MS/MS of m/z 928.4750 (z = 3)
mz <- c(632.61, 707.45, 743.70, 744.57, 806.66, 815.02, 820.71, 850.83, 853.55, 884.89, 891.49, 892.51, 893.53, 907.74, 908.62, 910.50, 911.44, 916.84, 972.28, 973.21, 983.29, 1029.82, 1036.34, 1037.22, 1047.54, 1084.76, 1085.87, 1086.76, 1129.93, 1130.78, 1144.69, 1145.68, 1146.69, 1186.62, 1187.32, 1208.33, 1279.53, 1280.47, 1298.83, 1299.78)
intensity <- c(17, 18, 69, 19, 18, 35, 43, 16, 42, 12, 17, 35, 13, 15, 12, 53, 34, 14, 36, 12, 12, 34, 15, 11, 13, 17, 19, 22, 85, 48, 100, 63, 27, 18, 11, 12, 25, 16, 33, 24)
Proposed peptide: ILDAISIDKDVDGFHPLNIGC[Carbamidomethyl]LAMR - very strong
PTMs: carbamidomethylation on C21; Calculated monoisotopic mass: 2782.4146 Da; Precursor mass error: -4.1 ppm; Intensity explained: 59%; Backbone bonds with an ion: 10 of 24; From protein: Uncharacterized protein (CHLRE_03g182450v5, A8JH65); Species: Chlamydomonas reinhardtii; Observed mass: 2782.403 Da
Fragment assignments:
- y(6), 707.45
- y(13) 2+, 743.70
- y(22) 3+, 815.02
- b(15) 2+, 820.71
- y(15) 2+, 850.83
- y(23) 3+, 853.55
- b(17)-H2O 2+, 916.84
- y(17) 2+, 972.28
- y(18) 2+, 1029.82
- y(9), 1047.54
- b(10), 1084.76
- y(20) 2+, 1129.93
- y(10), 1144.69
- y(10) iso1, 1145.68
- y(23) 2+, 1279.53
- b(12), 1298.83
- b(12) iso1, 1299.78

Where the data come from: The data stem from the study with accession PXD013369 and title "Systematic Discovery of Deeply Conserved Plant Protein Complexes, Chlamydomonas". The sample is from Chlamydomonas reinhardtii. Sample conditions: run type: fraction series; strain: UTEX 2337 (cell wall-less); material: whole cells; extract: nuclear extract (CelLytic PN kit); method: size exclusion fractionation (BioSep-SEC-s4000), Orbitrap Fusion; fraction: 34. Digestion: trypsin. Expect fragment mass errors of up to 0.5 m/z.